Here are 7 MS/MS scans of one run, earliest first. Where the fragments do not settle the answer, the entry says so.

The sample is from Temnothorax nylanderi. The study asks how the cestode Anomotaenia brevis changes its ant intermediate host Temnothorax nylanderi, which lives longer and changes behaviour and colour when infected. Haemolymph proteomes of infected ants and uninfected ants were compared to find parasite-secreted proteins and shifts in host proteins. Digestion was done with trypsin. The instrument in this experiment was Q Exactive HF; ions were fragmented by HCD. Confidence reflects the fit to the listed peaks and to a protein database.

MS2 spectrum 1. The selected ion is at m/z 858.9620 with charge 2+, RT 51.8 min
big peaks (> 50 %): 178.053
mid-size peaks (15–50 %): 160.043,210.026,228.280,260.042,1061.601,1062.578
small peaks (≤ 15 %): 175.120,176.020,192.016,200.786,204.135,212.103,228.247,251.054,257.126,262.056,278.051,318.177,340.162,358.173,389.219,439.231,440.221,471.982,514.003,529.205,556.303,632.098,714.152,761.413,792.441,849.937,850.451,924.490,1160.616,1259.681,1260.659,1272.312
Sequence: AGQTVVVHYTGTLANGK via the M+1 peak 99%
Formula: C75H122N22O24
Order taken from the database: A1-Q3, V7-H8, T10-L13, G16-K17
Peaks accounted for:
ion	m/z
y(2)	204.135
b(3)	257.126
y(3)	318.177
b(4)-H2O	340.162
b(4)	358.173
y(4)	389.219
b(5)-H2O	439.231
b(5)-NH3	440.221
b(6)	556.303
y(8)	761.413
b(8)	792.441
precursor-NH3 2+	849.937
y(9)	924.490
y(11)	1160.616
y(12)	1259.681

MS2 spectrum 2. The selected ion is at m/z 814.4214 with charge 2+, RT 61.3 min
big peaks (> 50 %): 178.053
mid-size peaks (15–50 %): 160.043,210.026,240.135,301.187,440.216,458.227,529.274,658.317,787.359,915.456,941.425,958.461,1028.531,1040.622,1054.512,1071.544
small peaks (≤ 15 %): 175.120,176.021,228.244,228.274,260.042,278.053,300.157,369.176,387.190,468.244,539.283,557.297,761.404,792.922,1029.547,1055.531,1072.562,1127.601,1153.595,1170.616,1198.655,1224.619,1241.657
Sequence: ASVEAVIK(+43.01)EEPQER 90%
Formula: C68H114N20O26
Precursor error: +4.3 ppm
Order taken from the database: A1-E4, P11-E13
Peaks accounted for:
ion	m/z
y(1)	175.120
b(3)-H2O	240.135
internal-VEA	300.157
b(4)-H2O	369.176
b(4)	387.190
b(5)-H2O	440.216
b(5)	458.227
y(4)	529.274
b(6)-H2O	539.283
b(6)	557.297
y(5)	658.317
y(6)	787.359
y(7)-NH3	941.425
y(7)	958.461
y(8)-NH3	1054.512
y(8)	1071.544
y(9)-NH3	1153.595
y(9)	1170.616
y(10)-NH3	1224.619
y(10)	1241.657

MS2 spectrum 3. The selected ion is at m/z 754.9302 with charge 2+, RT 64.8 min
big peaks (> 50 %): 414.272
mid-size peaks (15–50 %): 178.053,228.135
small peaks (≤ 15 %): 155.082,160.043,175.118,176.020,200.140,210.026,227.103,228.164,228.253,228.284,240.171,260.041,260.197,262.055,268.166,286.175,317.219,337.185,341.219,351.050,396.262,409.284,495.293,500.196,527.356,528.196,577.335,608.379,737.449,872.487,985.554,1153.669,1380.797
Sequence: KPEPALGEGEVLIR via the M+1 peak 75%
Peaks accounted for:
ion	m/z
y(1)	175.118
b(3)-H2O	337.185
y(11) 2+	577.335
y(8)	872.487
y(9)	985.554
y(11)	1153.669

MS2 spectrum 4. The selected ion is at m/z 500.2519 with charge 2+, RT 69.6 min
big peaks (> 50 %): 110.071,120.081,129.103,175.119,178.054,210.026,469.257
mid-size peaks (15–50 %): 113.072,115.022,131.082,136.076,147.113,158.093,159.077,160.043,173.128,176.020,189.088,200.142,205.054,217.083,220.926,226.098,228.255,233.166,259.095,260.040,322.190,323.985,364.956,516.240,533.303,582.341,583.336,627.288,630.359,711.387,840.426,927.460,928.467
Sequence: ASEEIFFR via the M+1 peak 99%
Formula: C46H67N11O14
Order taken from the database: none
Peaks accounted for:
ion	m/z
imm(F)	120.081
a(2)	131.082
y(1)-NH3	158.093
b(2)	159.077
y(1)	175.119
y(2)	322.190
y(3)	469.257
y(4)	582.341
y(5)	711.387
y(6)	840.426
y(7)	927.460
y(7) isotope	928.467

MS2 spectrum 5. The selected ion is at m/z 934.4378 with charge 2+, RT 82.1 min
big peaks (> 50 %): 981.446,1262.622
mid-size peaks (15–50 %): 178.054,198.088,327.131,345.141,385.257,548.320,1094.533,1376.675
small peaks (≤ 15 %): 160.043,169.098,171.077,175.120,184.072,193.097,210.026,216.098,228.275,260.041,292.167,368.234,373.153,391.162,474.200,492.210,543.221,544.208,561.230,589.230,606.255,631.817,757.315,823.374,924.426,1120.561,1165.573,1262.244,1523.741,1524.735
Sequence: (+57.02)-GTEFNPAIGTC(+57.02)DYPLR 55%
Peaks accounted for:
ion	m/z
internal-PA	169.098
y(1)	175.120
b(2)-H2O	198.088
b(2)	216.098
b(3)-H2O	327.131
b(3)	345.141
y(3)-NH3	368.234
internal-EFN-H2O	373.153
y(3)	385.257
internal-EFN	391.162
b(4)-H2O	474.200
b(4)	492.210
y(4)	548.320
b(5)-NH3	589.230
b(5)	606.255
y(11) 2+	631.817
b(7)-NH3	757.315
y(6)	823.374
y(7)	924.426
y(8)	981.446
y(9)	1094.533
y(10)	1165.573
y(11)	1262.622
y(12)	1376.675
y(13)	1523.741
y(13) isotope	1524.735

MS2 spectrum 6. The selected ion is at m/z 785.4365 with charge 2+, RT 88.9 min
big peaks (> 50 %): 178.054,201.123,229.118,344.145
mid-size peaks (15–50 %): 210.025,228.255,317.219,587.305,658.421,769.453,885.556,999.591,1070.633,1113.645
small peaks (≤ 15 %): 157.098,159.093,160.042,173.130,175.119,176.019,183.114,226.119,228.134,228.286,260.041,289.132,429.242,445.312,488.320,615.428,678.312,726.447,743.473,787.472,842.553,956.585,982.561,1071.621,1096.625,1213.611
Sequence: DLDINNVQGLK(+43.01)GLK 85%
Formula: C67H116N20O23
Precursor error: +4.0 ppm
Order taken from the database: D1-L2, V7-Q8, G9-L10, G12-K14
Peaks accounted for:
ion	m/z
a(2)	201.123
internal-IN	228.134
b(2)	229.118
y(3)	317.219
b(3)	344.145
y(4)	488.320
y(6)	658.421
y(7)-NH3	769.453
y(8)	885.556
y(9)-NH3	982.561
y(9)	999.591
y(10)-NH3	1096.625
y(10)	1113.645

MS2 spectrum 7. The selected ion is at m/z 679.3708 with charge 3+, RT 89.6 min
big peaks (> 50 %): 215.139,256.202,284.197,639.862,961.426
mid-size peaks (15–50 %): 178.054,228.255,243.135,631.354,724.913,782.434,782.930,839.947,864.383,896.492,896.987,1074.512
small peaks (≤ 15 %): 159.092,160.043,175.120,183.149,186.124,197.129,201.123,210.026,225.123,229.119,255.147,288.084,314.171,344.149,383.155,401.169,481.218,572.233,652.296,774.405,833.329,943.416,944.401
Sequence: ELLDDGLPPREVEVSLPR via the M+2 peak 90%
Formula: C89H148N24O30
Order taken from the database: E1-L2, G6-L7, P8-P17
Peaks accounted for:
ion	m/z
y(1)	175.120
internal-SL	201.123
a(2)	215.139
b(2)-H2O	225.123
internal-LD	229.119
b(2)	243.135
y(2)-NH3	255.147
internal-DDG	288.084
internal-LDD	344.149
internal-LDDG	401.169
y(11)-NH3 2+	631.354
y(11) 2+	639.862
y(13) 2+	724.913
y(14) 2+	782.434
y(14) 2+ isotope	782.930
y(15) 2+	839.947
y(16) 2+	896.492
y(16) 2+ isotope	896.987